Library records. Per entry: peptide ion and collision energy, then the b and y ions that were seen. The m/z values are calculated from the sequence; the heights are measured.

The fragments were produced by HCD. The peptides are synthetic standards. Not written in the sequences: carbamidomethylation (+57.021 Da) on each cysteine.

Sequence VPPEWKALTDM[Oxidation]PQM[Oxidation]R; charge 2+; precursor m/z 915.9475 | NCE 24
	175.119 <2> "y1"
	197.128 <16> "b2"
	294.181 <1> "b3"
	423.224 <6> "b4"
	547.266 <8> "y4"
	609.303 <12> "b5"
	694.301 <23> "y5"
	704.839 <6> "y11^2"
	737.398 <11> "b6"
	808.435 <8> "b7"
	809.328 <5> "y6"
	817.887 <27> "y13^2"
	866.413 <100> "y14^2"
	910.376 <12> "y7"
	921.519 <12> "b8"
	1022.567 <4> "b9"
	1023.460 <8> "y8"
	1094.497 <17> "y9"
	1137.594 <16> "b10"
	1222.592 <7> "y10"
	1284.629 <4> "b11"
	1408.671 <4> "y11"
	1634.766 <14> "y13"

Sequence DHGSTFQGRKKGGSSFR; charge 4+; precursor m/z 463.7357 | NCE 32
	175.119 <13> "y1"
	253.093 <74> "b2"
	310.115 <8> "b3"
	322.187 <4> "y2"
	369.698 <5> "y7^2"
	397.147 <4> "b4"
	403.227 <6> "y11^3"
	409.219 <15> "y3"
	414.883 <7> "b11^3"
	433.746 <3> "y8^2"
	452.249 <13> "y12^3"
	485.932 <12> "y13^3"
	496.251 <11> "y4"
	498.194 <11> "b5"
	511.796 <3> "y9^2"
	514.943 <15> "y14^3"
	533.950 <100> "y15^3"
	540.307 <54> "y10^2"
	553.273 <13> "y5"
	604.336 <58> "y11^2"
	610.294 <36> "y6"
	645.263 <3> "b6"
	677.871 <25> "y12^2"
	728.394 <14> "y13^2"
	738.389 <4> "y7"

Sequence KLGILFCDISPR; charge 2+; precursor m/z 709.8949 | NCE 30
	175.119 <8> "y1"
	242.186 <25> "b2"
	272.172 <16> "y2"
	299.208 <10> "b3"
	359.204 <20> "y3"
	412.292 <29> "b4"
	447.711 <2> "y7^2"
	472.288 <71> "y4"
	504.253 <2> "y8^2"
	525.376 <22> "b5"
	587.315 <13> "y5"
	645.847 <6> "y11^2"
	672.444 <11> "b6"
	747.345 <43> "y6"
	832.475 <2> "b7"
	894.414 <86> "y7"
	947.502 <24> "b8"
	1007.498 <98> "y8"
	1060.586 <5> "b9"
	1120.582 <16> "y9"
	1147.618 <6> "b10"
	1177.603 <100> "y10"
	1290.688 <36> "y11"

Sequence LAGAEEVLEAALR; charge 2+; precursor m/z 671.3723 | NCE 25
	175.119 <12> "y1"
	185.128 <37> "b2"
	242.150 <29> "b3"
	288.203 <12> "y2"
	313.187 <27> "b4"
	359.240 <18> "y3"
	430.277 <34> "y4"
	442.230 <22> "b5"
	515.282 <4> "y9^2"
	559.320 <55> "y5"
	571.272 <17> "b6"
	579.312 <9> "y11^2"
	614.830 <18> "y12^2"
	670.341 <32> "b7"
	672.404 <100> "y6"
	771.472 <60> "y7"
	783.425 <13> "b8"
	900.515 <74> "y8"
	912.467 <8> "b9"
	983.504 <6> "b10"
	1029.557 <74> "y9"
	1054.542 <7> "b11"
	1100.595 <16> "y10"
	1157.616 <80> "y11"
	1167.626 <2> "b12"
	1228.653 <13> "y12"

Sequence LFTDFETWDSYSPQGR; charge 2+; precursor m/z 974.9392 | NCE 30
	175.119 <7> "y1"
	232.140 <17> "y2"
	261.160 <48> "b2"
	360.199 <5> "y3"
	362.207 <13> "b3"
	457.252 <94> "y4"
	477.234 <24> "b4"
	544.284 <68> "y5"
	624.303 <11> "b5"
	707.347 <30> "y6"
	753.345 <10> "b6"
	794.379 <80> "y7"
	854.393 <7> "b7"
	909.406 <100> "y8"
	1040.472 <3> "b8"
	1095.485 <85> "y9"
	1196.533 <97> "y10"
	1325.576 <49> "y11"
	1472.644 <20> "y12"
	1587.671 <16> "y13"
	1688.719 <11> "y14"

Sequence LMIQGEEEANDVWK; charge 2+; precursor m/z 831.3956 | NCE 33
	147.113 <11> "y1"
	245.132 <100> "b2"
	333.192 <36> "y2"
	358.216 <11> "b3"
	432.261 <13> "y3"
	486.274 <2> "b4"
	547.287 <10> "y4"
	652.791 <3> "y11^2"
	661.330 <13> "y5"
	709.333 <1> "y12^2"
	732.367 <19> "y6"
	861.410 <13> "y7"
	990.453 <14> "y8"
	1119.495 <6> "y9"
	1176.517 <49> "y10"
	1304.575 <10> "y11"
	1417.659 <8> "y12"